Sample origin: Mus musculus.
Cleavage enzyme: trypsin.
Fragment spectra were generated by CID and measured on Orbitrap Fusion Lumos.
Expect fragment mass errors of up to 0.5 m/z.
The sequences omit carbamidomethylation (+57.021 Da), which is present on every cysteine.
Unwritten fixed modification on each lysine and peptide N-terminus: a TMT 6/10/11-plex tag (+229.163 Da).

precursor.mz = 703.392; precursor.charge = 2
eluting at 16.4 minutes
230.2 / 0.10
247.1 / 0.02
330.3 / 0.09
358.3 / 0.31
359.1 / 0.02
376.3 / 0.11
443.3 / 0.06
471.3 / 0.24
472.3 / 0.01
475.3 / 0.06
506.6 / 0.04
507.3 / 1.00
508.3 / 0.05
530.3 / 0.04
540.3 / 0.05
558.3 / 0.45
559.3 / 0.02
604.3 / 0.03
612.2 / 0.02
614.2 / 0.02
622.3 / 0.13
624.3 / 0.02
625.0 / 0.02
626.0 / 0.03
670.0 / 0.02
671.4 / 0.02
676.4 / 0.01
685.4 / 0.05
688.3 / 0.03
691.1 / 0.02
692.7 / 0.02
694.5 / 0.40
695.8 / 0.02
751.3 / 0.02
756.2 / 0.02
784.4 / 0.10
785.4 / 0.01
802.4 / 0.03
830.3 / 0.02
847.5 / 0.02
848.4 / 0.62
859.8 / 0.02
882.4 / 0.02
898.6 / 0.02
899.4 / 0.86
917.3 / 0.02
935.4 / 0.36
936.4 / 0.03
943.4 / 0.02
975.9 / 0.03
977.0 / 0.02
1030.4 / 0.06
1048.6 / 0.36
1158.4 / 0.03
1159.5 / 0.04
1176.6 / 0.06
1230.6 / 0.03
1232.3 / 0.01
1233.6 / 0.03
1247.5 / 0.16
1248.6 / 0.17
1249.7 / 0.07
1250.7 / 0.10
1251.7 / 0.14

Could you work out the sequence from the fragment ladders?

The precursor has m/z 703.392 and charge 2+, which gives a neutral mass of 1404.769 Da.

y-ion ladder, read starting at the C-terminus, from H2O plus a proton (19.018):
y1 376.3: +357.3 = K(+229.16)
y2 507.3: +131.0 = M
y3 622.3: +115.0 = D
y5 848.4: +226.1 = tentatively E + P, or L/I + L/I, order unknown
y6 935.4: +87.0 = S
y7 1048.6: +113.2 = L/I
End of the y ladder to MH+: 357.2 = Q with the terminal +229.16

Series: b; read from: N-terminus; start: a proton (1.007):
b2 471.3: +470.3 = tentatively L/I + Q, after taking off the terminal +229.16, order unknown
b3 558.3: +87.0 = S
b5 784.4: +226.1 = tentatively E + P, or L/I + L/I, order unknown
b6 899.4: +115.0 = D
b7 1030.4: +131.0 = M
End of the b ladder to MH+ - H2O: 357.4 = K(+229.16)

Together the steps give QLS[226.1]DMK, with each open stretch written as its mass. L stands for leucine or isoleucine, which have the same mass.

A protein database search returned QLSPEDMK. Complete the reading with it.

226.1: PE, 226.095 by calculation
Total: 1404.769 Da calculated, 1404.769 Da from the precursor.

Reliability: 99%
Fragment ions: 507.3 y2, 899.4 b6, 848.4 y5, 558.3 b3, 694.5 prec-H2O++, 935.4 y6, 1048.6 y7, 358.3 b1 or y1-H2O, 471.3 b2, 622.3 y3, 376.3 y1, 784.4 b5, 330.3 a1, 443.3 a2, 1030.4 b7, 508.3 y2 isotope, 540.3 b3-H2O, 530.3 a3, 604.3 y3-H2O, 936.4 y6 isotope, 882.4 b6-NH3, 559.3 b3 isotope, 785.4 b5 isotope, 472.3 b2 isotope